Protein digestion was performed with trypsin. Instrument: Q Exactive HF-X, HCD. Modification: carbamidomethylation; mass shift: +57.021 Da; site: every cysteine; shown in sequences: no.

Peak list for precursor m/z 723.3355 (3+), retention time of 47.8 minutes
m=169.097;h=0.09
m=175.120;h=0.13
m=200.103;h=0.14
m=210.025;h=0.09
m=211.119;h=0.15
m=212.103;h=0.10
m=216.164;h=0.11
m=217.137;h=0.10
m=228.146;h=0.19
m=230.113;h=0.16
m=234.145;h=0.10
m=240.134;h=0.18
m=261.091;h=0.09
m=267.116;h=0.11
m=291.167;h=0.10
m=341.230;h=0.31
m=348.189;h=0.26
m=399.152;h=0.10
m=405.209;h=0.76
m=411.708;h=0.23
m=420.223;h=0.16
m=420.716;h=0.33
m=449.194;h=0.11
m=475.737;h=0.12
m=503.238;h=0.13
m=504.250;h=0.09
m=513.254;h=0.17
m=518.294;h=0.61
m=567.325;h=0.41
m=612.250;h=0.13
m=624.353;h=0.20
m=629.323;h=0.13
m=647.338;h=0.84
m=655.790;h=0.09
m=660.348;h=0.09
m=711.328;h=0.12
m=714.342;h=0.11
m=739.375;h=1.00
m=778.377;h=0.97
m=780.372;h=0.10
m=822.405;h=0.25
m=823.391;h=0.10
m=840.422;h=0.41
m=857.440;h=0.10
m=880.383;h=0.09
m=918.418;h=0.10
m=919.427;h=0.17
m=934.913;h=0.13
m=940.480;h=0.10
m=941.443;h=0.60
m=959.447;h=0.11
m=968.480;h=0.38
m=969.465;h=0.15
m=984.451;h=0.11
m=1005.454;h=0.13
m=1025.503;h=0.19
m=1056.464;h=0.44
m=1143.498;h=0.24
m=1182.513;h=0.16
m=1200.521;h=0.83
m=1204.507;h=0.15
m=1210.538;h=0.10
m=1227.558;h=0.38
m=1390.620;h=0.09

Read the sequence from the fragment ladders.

The precursor sits at m/z 723.3355 with charge 3+, so the neutral mass is 2166.985 Da.

y series, read from the C-terminus, starting from water plus a proton (19.018):
y2 234.145: +215.127 = a gap that fits K + S (order open)
y3 291.167: +57.022 = G
y4 348.189: +57.022 = G
y5 405.209: +57.020 = G
y6 518.294: +113.085 = L/I
y7 647.338: +129.044 = E
y8 778.377: +131.039 = M
y9 941.443: +163.066 = Y
y10 1056.464: +115.021 = D
y11 1143.498: +87.034 = S
y12 1200.521: +57.023 = G
From: last y ion; to: whole peptide (MH+); difference: 967.47 = residues left unassigned

b ladder from the N-terminus, baseline proton = 1.007:
b2 228.146: +227.139 = a gap that fits A + R, or L/I + N, or Q + V (order open)
b3 341.230: +113.084 = L/I
b5 567.325: +226.095 = a gap that fits E + P (order open)
b6 624.353: +57.028 = G
b7 739.375: +115.022 = D
b8 840.422: +101.047 = T
b9 968.480: +128.058 = Q
b10 1025.503: +57.023 = G
b12 1227.558: +202.055 = a gap that fits D + S (order open)
b13 1390.620: +163.062 = Y

That gives (227.139 Da)L(226.095 Da)GDTQGSDYMELGGG(215.127 Da); these steps do not settle the rest. L = Leu or Ile.

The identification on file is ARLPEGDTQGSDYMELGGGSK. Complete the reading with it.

227.139: AR, 227.138 by calculation
226.095: PE, 226.095 by calculation
215.127: SK, 215.127 by calculation
The whole peptide comes to 2166.985 Da, against 2166.985 measured.

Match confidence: 99%
What each peak is: 211.119 is b2-NH3; 212.103 is int(TQ-H2O); 228.146 is b2; 230.113 is int(TQ); 234.145 is y2; 261.091 is int(ME); 291.167 is y3; 341.230 is b3; 348.189 is y4; 399.152 is int(PEGD); 405.209 is y5; 411.708 is b8-H2O(2+); 420.716 is b8(2+); 475.737 is b9-H2O(2+); 504.250 is b10-H2O(2+); 513.254 is b10(2+); 518.294 is y6; 567.325 is b5; 624.353 is b6; 629.323 is y7-H2O; 647.338 is y7; 655.790 is y13-H2O(2+); 739.375 is b7; 778.377 is y8; 822.405 is b8-H2O; 823.391 is b8-NH3; 840.422 is b8; 940.480 is a9; 941.443 is y9; 968.480 is b9; 1025.503 is b10; 1056.464 is y10; 1143.498 is y11; 1182.513 is y12-H2O; 1200.521 is y12; 1210.538 is b12-NH3; 1227.558 is b12; 1390.620 is b13